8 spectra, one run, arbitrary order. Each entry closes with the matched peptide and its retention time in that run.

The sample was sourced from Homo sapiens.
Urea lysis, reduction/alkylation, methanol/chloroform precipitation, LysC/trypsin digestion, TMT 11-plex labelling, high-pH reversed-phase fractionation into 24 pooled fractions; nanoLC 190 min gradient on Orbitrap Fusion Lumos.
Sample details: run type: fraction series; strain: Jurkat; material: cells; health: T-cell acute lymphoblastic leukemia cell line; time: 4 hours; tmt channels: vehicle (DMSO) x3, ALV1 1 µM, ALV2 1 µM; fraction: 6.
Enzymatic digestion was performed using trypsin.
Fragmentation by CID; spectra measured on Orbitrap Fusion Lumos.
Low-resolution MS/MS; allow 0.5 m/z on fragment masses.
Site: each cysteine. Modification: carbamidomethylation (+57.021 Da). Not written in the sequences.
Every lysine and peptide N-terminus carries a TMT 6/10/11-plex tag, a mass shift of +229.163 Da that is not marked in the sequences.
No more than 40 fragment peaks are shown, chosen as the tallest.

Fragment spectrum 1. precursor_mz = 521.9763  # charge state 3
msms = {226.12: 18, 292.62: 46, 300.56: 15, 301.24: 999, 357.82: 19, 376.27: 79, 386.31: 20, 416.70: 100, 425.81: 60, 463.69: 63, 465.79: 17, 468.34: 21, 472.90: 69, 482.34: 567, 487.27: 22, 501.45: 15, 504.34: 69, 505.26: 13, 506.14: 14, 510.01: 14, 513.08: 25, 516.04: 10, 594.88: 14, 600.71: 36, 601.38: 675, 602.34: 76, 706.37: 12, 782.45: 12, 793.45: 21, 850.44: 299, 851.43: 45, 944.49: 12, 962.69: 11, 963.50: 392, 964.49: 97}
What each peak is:
376.27: y1
504.34: y2
601.38: y3
301.24: y3^2
386.31: y5^2
706.37: b4
793.45: b5
850.44: b6
425.81: b6^2
963.50: b7
482.34: b7^2
487.27: y2-NH3
416.70: b6-H2O^2
505.26: y2 13C
602.34: y3 13C
851.43: b6 13C
964.49: b7 13C
What it could be:
1. SELFSGLPQK (0.99)
Recorded at 113.4 min

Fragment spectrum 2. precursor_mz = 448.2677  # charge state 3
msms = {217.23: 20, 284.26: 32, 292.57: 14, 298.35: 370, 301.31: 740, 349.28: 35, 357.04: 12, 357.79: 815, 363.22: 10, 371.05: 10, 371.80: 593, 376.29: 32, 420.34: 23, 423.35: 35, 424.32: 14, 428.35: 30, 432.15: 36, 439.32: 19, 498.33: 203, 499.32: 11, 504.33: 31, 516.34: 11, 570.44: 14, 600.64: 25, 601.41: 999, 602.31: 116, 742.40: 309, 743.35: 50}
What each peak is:
376.29: y1
504.33: y2
601.41: y3
301.31: y3^2
423.35: y5^2
498.33: b3
298.35: b4^2
742.40: b5
371.80: b5^2
420.34: b6^2
499.32: b3 13C
602.31: y3 13C
743.35: b5 13C
What it could be:
1. GPNPFPQK (0.99)
Recorded at 53.2 min

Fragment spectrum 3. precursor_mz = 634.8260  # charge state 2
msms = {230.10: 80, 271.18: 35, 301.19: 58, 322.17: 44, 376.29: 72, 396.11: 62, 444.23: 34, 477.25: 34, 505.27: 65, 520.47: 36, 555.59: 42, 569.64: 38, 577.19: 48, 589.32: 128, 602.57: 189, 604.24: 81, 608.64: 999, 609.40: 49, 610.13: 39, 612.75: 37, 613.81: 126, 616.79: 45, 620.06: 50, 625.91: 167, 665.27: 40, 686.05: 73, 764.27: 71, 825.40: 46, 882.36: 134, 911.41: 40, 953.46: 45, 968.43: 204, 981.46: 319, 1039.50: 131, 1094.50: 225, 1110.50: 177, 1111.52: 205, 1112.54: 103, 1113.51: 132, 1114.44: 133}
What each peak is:
444.23: y4
604.24: y5
764.27: y6
911.41: y7
968.43: y8
301.19: b1
505.27: b3
665.27: b4
825.40: b5
882.36: b6
981.46: b7
1094.50: b8
271.18: y2-NH3
477.25: a3
953.46: a7
625.91: prec-H2O^2
What it could be:
1. AGFCCGVIR (0.99)
Recorded at 49.0 min

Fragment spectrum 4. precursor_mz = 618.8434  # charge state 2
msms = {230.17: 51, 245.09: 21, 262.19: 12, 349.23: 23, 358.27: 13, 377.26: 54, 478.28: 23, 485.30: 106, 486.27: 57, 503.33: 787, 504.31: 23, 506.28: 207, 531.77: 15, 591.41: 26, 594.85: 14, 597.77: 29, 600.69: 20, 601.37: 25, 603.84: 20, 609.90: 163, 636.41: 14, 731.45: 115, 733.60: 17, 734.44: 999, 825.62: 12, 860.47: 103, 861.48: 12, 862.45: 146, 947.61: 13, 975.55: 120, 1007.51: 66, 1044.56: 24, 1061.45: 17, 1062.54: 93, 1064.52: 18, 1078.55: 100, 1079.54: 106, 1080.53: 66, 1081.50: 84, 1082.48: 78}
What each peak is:
262.19: y2
503.33: y4
731.45: y6
860.47: y7
377.26: b1
506.28: b2
734.44: b4
862.45: b5
975.55: b6
1062.54: b7
245.09: y2-NH3
485.30: y4-H2O
1044.56: b7-H2O
349.23: a1
478.28: a2
591.41: a3
609.90: prec-H2O^2
504.31: y4 13C
861.48: y7 13C
What it could be:
1. FEIDQLSR (0.99)
Recorded at 77.8 min

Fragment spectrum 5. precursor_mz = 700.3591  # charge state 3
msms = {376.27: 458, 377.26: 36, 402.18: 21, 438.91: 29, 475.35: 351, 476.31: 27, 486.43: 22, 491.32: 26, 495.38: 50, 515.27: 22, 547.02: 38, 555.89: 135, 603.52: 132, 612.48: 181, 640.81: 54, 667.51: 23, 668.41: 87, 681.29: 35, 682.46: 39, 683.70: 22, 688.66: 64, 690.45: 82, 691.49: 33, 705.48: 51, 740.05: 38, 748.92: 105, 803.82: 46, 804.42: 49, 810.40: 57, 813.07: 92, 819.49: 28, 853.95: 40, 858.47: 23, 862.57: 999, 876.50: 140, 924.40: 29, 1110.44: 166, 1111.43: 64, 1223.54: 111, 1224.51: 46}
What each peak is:
376.27: y1
475.35: y2
690.45: y4
819.49: y5
876.50: y6
438.91: y6^2
495.38: y7^2
681.29: b4
810.40: b5
924.40: b6
491.32: b7^2
1110.44: b8
555.89: b8^2
1223.54: b9
612.48: b9^2
640.81: b10^2
705.48: b11^2
748.92: b12^2
813.07: b13^2
862.57: b14^2
858.47: y6-H2O
486.43: y7-H2O^2
803.82: b13-H2O^2
603.52: y3 or b9-H2O^2
377.26: y1 13C
476.31: y2 13C
691.49: y4 13C
1111.43: b8 13C
1224.51: b9 13C
What it could be:
1. SSNYENGEIGESQVK (0.99)
Recorded at 37.0 min

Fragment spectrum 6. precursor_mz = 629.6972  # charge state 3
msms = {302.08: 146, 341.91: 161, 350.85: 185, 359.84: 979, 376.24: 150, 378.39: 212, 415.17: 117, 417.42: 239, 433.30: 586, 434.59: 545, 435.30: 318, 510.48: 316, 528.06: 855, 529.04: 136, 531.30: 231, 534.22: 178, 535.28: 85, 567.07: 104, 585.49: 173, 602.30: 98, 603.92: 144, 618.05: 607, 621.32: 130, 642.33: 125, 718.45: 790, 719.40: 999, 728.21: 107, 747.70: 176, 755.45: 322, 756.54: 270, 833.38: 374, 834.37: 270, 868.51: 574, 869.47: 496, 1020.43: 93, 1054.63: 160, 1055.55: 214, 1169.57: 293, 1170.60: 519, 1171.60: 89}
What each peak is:
376.24: y1
433.30: y2
534.22: y3
621.32: y4
718.45: y5
359.84: y5^2
833.38: y6
417.42: y6^2
510.48: y7^2
567.07: y8^2
642.33: b4
755.45: b5
378.39: b5^2
868.51: b6
434.59: b6^2
1054.63: b7
528.06: b7^2
1169.57: b8
585.49: b8^2
728.21: b11^2
415.17: y2-H2O
535.28: y3 13C
What it could be:
1. NGQILLWDPSTGK (0.99)
Recorded at 139.5 min

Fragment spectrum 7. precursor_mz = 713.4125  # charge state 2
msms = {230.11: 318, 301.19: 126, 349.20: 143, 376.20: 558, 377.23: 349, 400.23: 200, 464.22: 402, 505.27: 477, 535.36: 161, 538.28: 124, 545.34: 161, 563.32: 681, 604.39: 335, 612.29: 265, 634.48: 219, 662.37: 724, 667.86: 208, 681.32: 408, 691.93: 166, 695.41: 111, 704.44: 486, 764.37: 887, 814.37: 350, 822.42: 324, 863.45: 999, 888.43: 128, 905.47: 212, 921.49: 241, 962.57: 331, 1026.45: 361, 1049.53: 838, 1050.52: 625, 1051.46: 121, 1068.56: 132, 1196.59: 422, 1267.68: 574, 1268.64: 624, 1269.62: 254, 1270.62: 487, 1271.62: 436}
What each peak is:
376.20: y1
505.27: y2
604.39: y3
764.37: y4
863.45: y5
962.57: y6
1049.53: y7
464.22: b2
563.32: b3
662.37: b4
822.42: b5
921.49: b6
545.34: b3-H2O
349.20: a1
535.36: a3
634.48: a4
704.44: prec-H2O^2
What it could be:
1. FSVVCVEK (0.99)
Recorded at 96.1 min

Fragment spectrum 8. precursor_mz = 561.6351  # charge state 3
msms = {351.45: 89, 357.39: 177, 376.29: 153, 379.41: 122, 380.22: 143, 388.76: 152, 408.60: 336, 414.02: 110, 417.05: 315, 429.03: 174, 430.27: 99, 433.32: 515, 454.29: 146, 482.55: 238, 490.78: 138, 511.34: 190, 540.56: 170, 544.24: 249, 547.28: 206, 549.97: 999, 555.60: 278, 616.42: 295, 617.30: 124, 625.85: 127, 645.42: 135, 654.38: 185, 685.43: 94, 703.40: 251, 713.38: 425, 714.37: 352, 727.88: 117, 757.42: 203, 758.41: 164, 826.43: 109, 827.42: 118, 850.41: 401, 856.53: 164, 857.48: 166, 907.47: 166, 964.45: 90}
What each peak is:
376.29: y1
433.32: y2
547.28: y3
388.76: y6^2
417.05: y7^2
490.78: y8^2
616.42: b3
703.40: b4
850.41: b5
907.47: b6
454.29: b6^2
964.45: b7
511.34: b8^2
625.85: b10^2
654.38: b11^2
685.43: b4-H2O
645.42: b11-H2O^2 or y4-NH3
555.60: prec-H2O^3
617.30: b3 13C
What it could be:
1. TVWSFGGGDNGK (0.99)
Recorded at 92.0 min